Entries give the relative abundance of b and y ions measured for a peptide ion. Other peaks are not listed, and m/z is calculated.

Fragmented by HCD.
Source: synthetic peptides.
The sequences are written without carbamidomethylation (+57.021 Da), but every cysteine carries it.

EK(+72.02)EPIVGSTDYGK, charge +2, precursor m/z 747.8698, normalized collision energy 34
m/z: 147.113; Int: 50 [y1+]
m/z: 204.134; Int: 21 [y2+]
m/z: 330.166; Int: 62 [b2+]
m/z: 367.198; Int: 45 [y3+]
m/z: 459.209; Int: 19 [b3+]
m/z: 482.225; Int: 26 [y4+]
m/z: 727.326; Int: 100 [y7+]
m/z: 826.394; Int: 85 [y8+]
m/z: 1036.531; Int: 67 [y10+]

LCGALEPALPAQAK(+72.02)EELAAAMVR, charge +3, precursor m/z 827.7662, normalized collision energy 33
m/z: 175.119; Int: 36 [y1+]
m/z: 274.187; Int: 14 [y2+]
m/z: 331.143; Int: 11 [b3+]
m/z: 402.181; Int: 3 [b4+]
m/z: 405.228; Int: 23 [y3+]
m/z: 476.265; Int: 35 [y4+]
m/z: 547.302; Int: 58 [y5+]
m/z: 618.339; Int: 73 [y6+]
m/z: 644.307; Int: 4 [b6+]
m/z: 731.423; Int: 42 [y7+]
m/z: 778.909; Int: 24 [y14++]
m/z: 835.451; Int: 6 [y15++]
m/z: 860.466; Int: 62 [y8+]
m/z: 919.496; Int: 5 [y17++]
m/z: 967.998; Int: 12 [b18++]
m/z: 989.508; Int: 100 [y9+]
m/z: 1039.035; Int: 4 [b20++]
m/z: 1189.625; Int: 58 [y10+]
m/z: 1260.662; Int: 56 [y11+]
m/z: 1388.720; Int: 13 [y12+]
m/z: 1459.757; Int: 13 [y13+]
m/z: 1556.810; Int: 45 [y14+]

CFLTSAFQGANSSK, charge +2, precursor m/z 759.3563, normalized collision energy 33
m/z: 147.113; Int: 7 [y1+]
m/z: 234.145; Int: 6 [y2+]
m/z: 308.106; Int: 100 [b2+]
m/z: 321.177; Int: 10 [y3+]
m/z: 421.190; Int: 48 [b3+]
m/z: 435.220; Int: 19 [y4+]
m/z: 506.257; Int: 10 [y5+]
m/z: 522.238; Int: 4 [b4+]
m/z: 563.278; Int: 42 [y6+]
m/z: 680.307; Int: 2 [b6+]
m/z: 691.337; Int: 17 [y7+]
m/z: 838.405; Int: 37 [y8+]
m/z: 909.442; Int: 29 [y9+]
m/z: 996.474; Int: 47 [y10+]
m/z: 1097.522; Int: 72 [y11+]
m/z: 1210.606; Int: 37 [y12+]
m/z: 1357.675; Int: 3 [y13+]

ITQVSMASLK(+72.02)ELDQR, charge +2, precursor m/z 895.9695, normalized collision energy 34
m/z: 175.119; Int: 100 [y1+]
m/z: 215.139; Int: 30 [b2+]
m/z: 303.178; Int: 70 [y2+]
m/z: 343.198; Int: 11 [b3+]
m/z: 418.204; Int: 14 [y3+]
m/z: 442.266; Int: 9 [b4+]
m/z: 860.447; Int: 30 [y6+]
m/z: 973.531; Int: 16 [y7+]
m/z: 1060.563; Int: 53 [y8+]
m/z: 1131.600; Int: 40 [y9+]
m/z: 1131.608; Int: 40 [b10+]
m/z: 1262.641; Int: 31 [y10+]
m/z: 1349.673; Int: 87 [y11+]
m/z: 1448.741; Int: 28 [y12+]

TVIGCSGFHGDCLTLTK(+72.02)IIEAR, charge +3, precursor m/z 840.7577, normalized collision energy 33
m/z: 175.119; Int: 23 [y1+]
m/z: 201.123; Int: 100 [b2+]
m/z: 246.156; Int: 39 [y2+]
m/z: 314.207; Int: 16 [b3+]
m/z: 371.229; Int: 7 [b4+]
m/z: 375.199; Int: 24 [y3+]
m/z: 401.245; Int: 2 [y6++]
m/z: 451.769; Int: 8 [y7++]
m/z: 488.283; Int: 37 [y4+]
m/z: 601.367; Int: 53 [y5+]
m/z: 801.483; Int: 37 [y6+]
m/z: 902.531; Int: 73 [y7+]
m/z: 951.991; Int: 4 [y16++]
m/z: 959.440; Int: 4 [b9+]
m/z: 1015.615; Int: 46 [y8+]
m/z: 1016.462; Int: 3 [b10+]
m/z: 1116.662; Int: 38 [y9+]
m/z: 1229.746; Int: 7 [y10+]
m/z: 1505.651; Int: 3 [b14+]
m/z: 1561.825; Int: 12 [y13+]

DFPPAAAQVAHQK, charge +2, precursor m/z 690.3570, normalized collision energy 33
m/z: 147.113; Int: 9 [y1+]
m/z: 263.103; Int: 7 [b2+]
m/z: 275.171; Int: 5 [y2+]
m/z: 412.230; Int: 6 [y3+]
m/z: 483.267; Int: 5 [y4+]
m/z: 510.783; Int: 22 [y10++]
m/z: 559.309; Int: 100 [y11++]
m/z: 582.336; Int: 3 [y5+]
m/z: 710.394; Int: 2 [y6+]
m/z: 781.432; Int: 5 [y7+]
m/z: 852.469; Int: 7 [y8+]
m/z: 923.506; Int: 6 [y9+]
m/z: 1020.559; Int: 37 [y10+]
m/z: 1117.611; Int: 9 [y11+]

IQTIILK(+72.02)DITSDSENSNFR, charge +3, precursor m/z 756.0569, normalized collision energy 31
m/z: 175.119; Int: 25 [y1+]
m/z: 242.150; Int: 85 [b2+]
m/z: 322.187; Int: 20 [y2+]
m/z: 343.198; Int: 40 [b3+]
m/z: 427.194; Int: 10 [y7++]
m/z: 436.230; Int: 17 [y3+]
m/z: 441.787; Int: 1 [b7++]
m/z: 456.282; Int: 25 [b4+]
m/z: 523.262; Int: 12 [y4+]
m/z: 569.366; Int: 38 [b5+]
m/z: 578.747; Int: 8 [y10++]
m/z: 606.366; Int: 3 [b10++]
m/z: 635.289; Int: 13 [y11++]
m/z: 637.305; Int: 66 [y5+]
m/z: 682.450; Int: 23 [b6+]
m/z: 692.802; Int: 7 [y12++]
m/z: 750.911; Int: 4 [b13++]
m/z: 766.348; Int: 32 [y6+]
m/z: 792.860; Int: 2 [y13++]
m/z: 853.380; Int: 100 [y7+]
m/z: 882.566; Int: 6 [b7+]
m/z: 968.407; Int: 62 [y8+]
m/z: 997.593; Int: 19 [b8+]
m/z: 1055.439; Int: 75 [y9+]
m/z: 1156.487; Int: 78 [y10+]
m/z: 1269.571; Int: 20 [y11+]
m/z: 1384.598; Int: 10 [y12+]

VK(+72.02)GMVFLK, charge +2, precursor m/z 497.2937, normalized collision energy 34
m/z: 147.113; Int: 40 [y1+]
m/z: 260.197; Int: 28 [y2+]
m/z: 300.192; Int: 19 [b2+]
m/z: 357.213; Int: 42 [b3+]
m/z: 407.265; Int: 38 [y3+]
m/z: 447.760; Int: 14 [y7++]
m/z: 488.254; Int: 16 [b4+]
m/z: 506.334; Int: 12 [y4+]
m/z: 587.322; Int: 6 [b5+]
m/z: 637.374; Int: 8 [y5+]
m/z: 694.396; Int: 100 [y6+]
m/z: 734.391; Int: 2 [b6+]
m/z: 894.512; Int: 53 [y7+]

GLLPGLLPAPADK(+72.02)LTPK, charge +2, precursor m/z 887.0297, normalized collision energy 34
m/z: 147.113; Int: 3 [y1+]
m/z: 171.113; Int: 6 [b2+]
m/z: 244.166; Int: 7 [y2+]
m/z: 284.197; Int: 5 [b3+]
m/z: 345.213; Int: 3 [y3+]
m/z: 381.250; Int: 21 [b4+]
m/z: 438.271; Int: 12 [b5+]
m/z: 458.297; Int: 1 [y4+]
m/z: 471.269; Int: 4 [y8++]
m/z: 551.355; Int: 19 [b6+]
m/z: 555.314; Int: 3 [y10++]
m/z: 611.856; Int: 2 [y11++]
m/z: 658.413; Int: 7 [y5+]
m/z: 664.439; Int: 3 [b7+]
m/z: 745.435; Int: 2 [y14++]
m/z: 773.440; Int: 2 [y6+]
m/z: 941.530; Int: 22 [y8+]
m/z: 1012.567; Int: 6 [y9+]
m/z: 1109.620; Int: 100 [y10+]
m/z: 1222.704; Int: 12 [y11+]
m/z: 1335.788; Int: 1 [y12+]
m/z: 1392.810; Int: 3 [y13+]
m/z: 1489.862; Int: 9 [y14+]

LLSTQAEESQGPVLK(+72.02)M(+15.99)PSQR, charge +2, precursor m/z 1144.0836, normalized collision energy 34
m/z: 175.119; Int: 20 [y1+]
m/z: 227.175; Int: 20 [b2+]
m/z: 303.178; Int: 5 [y2+]
m/z: 314.207; Int: 9 [b3+]
m/z: 390.210; Int: 4 [y3+]
m/z: 487.262; Int: 100 [y4+]
m/z: 614.351; Int: 7 [b6+]
m/z: 634.298; Int: 38 [y5+]
m/z: 743.393; Int: 6 [b7+]
m/z: 834.414; Int: 21 [y6+]
m/z: 947.498; Int: 22 [y7+]
m/z: 1143.619; Int: 22 [y9+]
m/z: 1200.641; Int: 37 [y10+]
m/z: 1328.699; Int: 8 [y11+]
m/z: 1415.731; Int: 17 [y12+]
m/z: 1544.774; Int: 11 [y13+]
m/z: 1673.816; Int: 8 [y14+]
m/z: 1744.853; Int: 6 [y15+]

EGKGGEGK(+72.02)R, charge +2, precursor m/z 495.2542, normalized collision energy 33
m/z: 175.119; Int: 100 [y1+]
m/z: 187.071; Int: 8 [b2+]
m/z: 315.166; Int: 3 [b3+]
m/z: 372.188; Int: 4 [b4+]
m/z: 375.235; Int: 12 [y2+]
m/z: 432.257; Int: 3 [y3+]
m/z: 561.299; Int: 3 [y4+]
m/z: 618.321; Int: 24 [y5+]
m/z: 675.342; Int: 4 [y6+]
m/z: 860.458; Int: 4 [y8+]

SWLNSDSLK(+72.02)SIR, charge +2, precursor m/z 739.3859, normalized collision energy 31
m/z: 175.119; Int: 19 [y1+]
m/z: 274.119; Int: 100 [b2+]
m/z: 288.203; Int: 5 [y2+]
m/z: 375.235; Int: 14 [y3+]
m/z: 387.203; Int: 9 [b3+]
m/z: 575.351; Int: 9 [y4+]
m/z: 602.830; Int: 4 [y10++]
m/z: 652.330; Int: 4 [b11++]
m/z: 688.435; Int: 7 [y5+]
m/z: 775.467; Int: 15 [y6+]
m/z: 890.494; Int: 12 [y7+]
m/z: 977.526; Int: 28 [y8+]
m/z: 1091.569; Int: 52 [y9+]
m/z: 1103.537; Int: 1 [b9+]
m/z: 1204.653; Int: 38 [y10+]

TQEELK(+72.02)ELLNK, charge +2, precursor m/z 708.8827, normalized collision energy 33
m/z: 147.113; Int: 28 [y1+]
m/z: 230.114; Int: 100 [b2+]
m/z: 261.156; Int: 50 [y2+]
m/z: 359.156; Int: 21 [b3+]
m/z: 374.240; Int: 33 [y3+]
m/z: 465.287; Int: 3 [y7++]
m/z: 487.324; Int: 30 [y4+]
m/z: 488.199; Int: 15 [b4+]
m/z: 601.283; Int: 5 [b5+]
m/z: 616.366; Int: 36 [y5+]
m/z: 801.399; Int: 4 [b6+]
m/z: 816.483; Int: 41 [y6+]
m/z: 929.567; Int: 33 [y7+]
m/z: 930.441; Int: 3 [b7+]
m/z: 1058.609; Int: 33 [y8+]
m/z: 1187.652; Int: 79 [y9+]

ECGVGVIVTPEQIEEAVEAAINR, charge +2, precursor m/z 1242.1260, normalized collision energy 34
m/z: 175.119; Int: 14 [y1+]
m/z: 289.162; Int: 6 [y2+]
m/z: 290.081; Int: 12 [b2+]
m/z: 347.102; Int: 16 [b3+]
m/z: 402.246; Int: 8 [y3+]
m/z: 446.170; Int: 8 [b4+]
m/z: 473.283; Int: 9 [y4+]
m/z: 503.192; Int: 12 [b5+]
m/z: 544.320; Int: 30 [y5+]
m/z: 602.260; Int: 18 [b6+]
m/z: 673.363; Int: 14 [y6+]
m/z: 715.344; Int: 7 [b7+]
m/z: 772.431; Int: 6 [y7+]
m/z: 814.413; Int: 2 [b8+]
m/z: 843.468; Int: 20 [y8+]
m/z: 972.511; Int: 15 [y9+]
m/z: 1101.553; Int: 15 [y10+]
m/z: 1214.638; Int: 12 [y11+]
m/z: 1342.696; Int: 11 [y12+]
m/z: 1471.739; Int: 5 [y13+]
m/z: 1568.792; Int: 100 [y14+]
m/z: 1669.839; Int: 38 [y15+]
m/z: 1768.908; Int: 32 [y16+]
m/z: 1881.992; Int: 19 [y17+]
m/z: 1981.060; Int: 2 [y18+]